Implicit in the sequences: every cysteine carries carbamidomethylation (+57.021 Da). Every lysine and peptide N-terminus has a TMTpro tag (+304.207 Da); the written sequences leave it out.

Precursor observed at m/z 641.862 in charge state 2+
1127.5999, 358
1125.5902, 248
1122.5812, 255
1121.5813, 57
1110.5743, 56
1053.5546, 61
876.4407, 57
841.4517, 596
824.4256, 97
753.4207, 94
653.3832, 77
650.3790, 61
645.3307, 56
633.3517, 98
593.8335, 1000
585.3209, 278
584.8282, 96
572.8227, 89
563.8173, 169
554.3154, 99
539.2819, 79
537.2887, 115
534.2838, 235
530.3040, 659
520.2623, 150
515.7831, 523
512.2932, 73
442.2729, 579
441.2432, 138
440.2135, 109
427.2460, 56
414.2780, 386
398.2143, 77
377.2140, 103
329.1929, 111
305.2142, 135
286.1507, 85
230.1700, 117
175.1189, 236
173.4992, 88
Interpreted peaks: y1+ +R at 175.1189, y4+ +QVQ at 530.3040, y5+ +D at 645.3307, y7+ +PV at 841.4517, b1+ +H at 442.2729, b4+ +PVD at 753.4207, b4++ at 377.2140, b5++ +Q at 441.2432, y2-NH3+ at 286.1507, y4-H2O+ at 512.2932, y7-NH3+ at 824.4256, a1+ at 414.2780, precursor-NH3++ at 633.3517, internal-PVDQ at 440.2135, internal-PVDQV at 539.2819, whole tag at 305.2142
Proposed peptide: HPVDQVQR
Certainty: 99%
Chemical formula: C49[13C]7H92N16[15N]2O16
Calculated mass: 1281.7114 Da
Matched intensity: 44%
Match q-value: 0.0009
Protein: Haptoglobin (Hp, P06866)
Position in protein: 95-102
Organism: Rattus norvegicus
Order not fixed by the main ion series: P2-V3, V6-Q7

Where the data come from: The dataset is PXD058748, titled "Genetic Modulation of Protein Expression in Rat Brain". Taxonomy: Rattus norvegicus. enzyme=trypsin. Acquisition details: instrument Orbitrap Fusion, fragmentation HCD.